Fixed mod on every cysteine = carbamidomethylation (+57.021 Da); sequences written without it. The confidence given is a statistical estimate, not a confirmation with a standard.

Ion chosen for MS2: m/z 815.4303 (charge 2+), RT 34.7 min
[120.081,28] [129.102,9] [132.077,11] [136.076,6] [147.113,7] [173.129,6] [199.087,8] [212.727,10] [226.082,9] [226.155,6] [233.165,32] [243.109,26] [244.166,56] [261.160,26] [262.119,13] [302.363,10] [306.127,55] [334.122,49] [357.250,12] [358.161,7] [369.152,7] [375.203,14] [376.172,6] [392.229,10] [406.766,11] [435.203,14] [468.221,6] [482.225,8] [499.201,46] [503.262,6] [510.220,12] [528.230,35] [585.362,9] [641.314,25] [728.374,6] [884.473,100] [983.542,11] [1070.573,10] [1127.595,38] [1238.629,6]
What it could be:
1. LFNQGSVPSDLDIPK (0.99)
PTMs: none
Formula: C73H116N18O24
Explained intensity: 62%
Bonds covered: 10 of 14
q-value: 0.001
From protein: Cell division protein FtsQ (ftsQ, A0A2S6EV54)
Protein's organism: Legionella pneumophila
Neutral mass: 1628.846 Da
Residues whose order the peaks leave open: L1-F2, P8-D10, L11-D12
Peak annotations:
immonium F: 120.081
y1-H2O: 129.102
y1: 147.113
y2-H2O: 226.155
a2: 233.165
internal NQ: 243.109
y2: 244.166
b2: 261.160
internal FN: 262.119
y3: 357.250
b3: 375.203
b4: 503.262
internal PSDLD: 528.230
y5: 585.362
internal PSDLDI: 641.314
b7-H2O: 728.374
y8: 884.473
y9: 983.542
y10: 1070.573
y11: 1127.595
y12-NH3: 1238.629

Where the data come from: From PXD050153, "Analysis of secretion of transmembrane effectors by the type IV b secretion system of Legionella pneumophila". Sample origin: Legionella pneumophila. Peptides were produced with trypsin as the protease. Fragmentation was carried out by HCD, with Q Exactive as the instrument.